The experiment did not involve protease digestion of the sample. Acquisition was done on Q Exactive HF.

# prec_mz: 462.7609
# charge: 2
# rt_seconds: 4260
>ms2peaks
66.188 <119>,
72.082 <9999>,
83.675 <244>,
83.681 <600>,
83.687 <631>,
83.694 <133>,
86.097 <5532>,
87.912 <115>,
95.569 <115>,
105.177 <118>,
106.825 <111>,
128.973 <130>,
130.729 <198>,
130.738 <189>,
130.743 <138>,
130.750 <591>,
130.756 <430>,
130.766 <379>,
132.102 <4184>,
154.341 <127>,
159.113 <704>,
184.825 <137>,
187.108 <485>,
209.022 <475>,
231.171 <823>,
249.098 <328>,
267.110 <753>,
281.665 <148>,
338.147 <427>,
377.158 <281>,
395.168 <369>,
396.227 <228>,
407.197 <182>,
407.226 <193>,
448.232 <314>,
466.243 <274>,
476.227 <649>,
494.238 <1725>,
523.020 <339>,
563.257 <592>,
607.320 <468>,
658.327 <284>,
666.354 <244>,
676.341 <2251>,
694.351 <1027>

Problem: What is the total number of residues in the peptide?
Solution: 9 residues.

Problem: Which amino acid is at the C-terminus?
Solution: Leucine or isoleucine, written L/I.

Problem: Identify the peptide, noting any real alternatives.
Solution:
1. EHAGVISVL (prob. 99%)

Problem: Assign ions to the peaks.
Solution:
| m/z | ion |
|---|---|
| 72.082 | immonium V |
| 86.097 | immonium L/I |
| 132.102 | y1 |
| 676.341 | b7-H2O |
| 494.238 | b5 |
| 694.351 | b7 |
| 231.171 | y2 |
| 267.110 | b2 |
| 159.113 | internal SV-CO |
| 476.227 | b5-H2O |
| 187.108 | internal SV |
| 607.320 | b6 |
| 338.147 | b3 |
| 395.168 | b4 |
| 249.098 | b2-H2O |
| 377.158 | b4-H2O |
| 466.243 | a5 |

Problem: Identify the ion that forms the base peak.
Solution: m/z 72.082 is assigned as immonium V, that is, the immonium ion of valine.